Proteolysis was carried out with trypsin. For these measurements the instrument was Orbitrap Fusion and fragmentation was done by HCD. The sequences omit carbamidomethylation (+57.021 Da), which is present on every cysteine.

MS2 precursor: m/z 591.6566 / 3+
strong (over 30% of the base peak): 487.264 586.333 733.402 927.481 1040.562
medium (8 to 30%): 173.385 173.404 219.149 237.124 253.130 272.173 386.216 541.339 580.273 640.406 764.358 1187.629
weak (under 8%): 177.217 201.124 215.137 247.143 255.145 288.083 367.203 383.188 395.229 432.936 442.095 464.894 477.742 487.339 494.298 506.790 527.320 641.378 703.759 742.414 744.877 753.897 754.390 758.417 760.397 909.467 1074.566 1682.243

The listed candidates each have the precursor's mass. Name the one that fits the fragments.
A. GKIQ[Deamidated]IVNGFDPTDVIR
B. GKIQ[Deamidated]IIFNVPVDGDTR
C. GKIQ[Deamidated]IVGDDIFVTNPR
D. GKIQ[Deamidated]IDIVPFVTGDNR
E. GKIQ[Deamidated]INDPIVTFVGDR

Answer: C
Matching b and y ions: 2 for A, 1 for B, 11 for C, 1 for D and 2 for E.

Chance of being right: 95%
Ions assigned: y6 at 733.40 | y4 at 487.26 | y5 at 586.33 | b9 at 927.48 | b10 at 1040.56 | b11 at 1187.63 | y3 at 386.22 | b6 at 640.41 | y2 at 272.17 | b5 at 541.34 | FV-CO internal at 219.15 | b9-H2O at 909.47 | y6 2+ at 367.20 | y2-NH3 at 255.15 | VT internal at 201.12 | GDD internal at 288.08 | FV internal at 247.14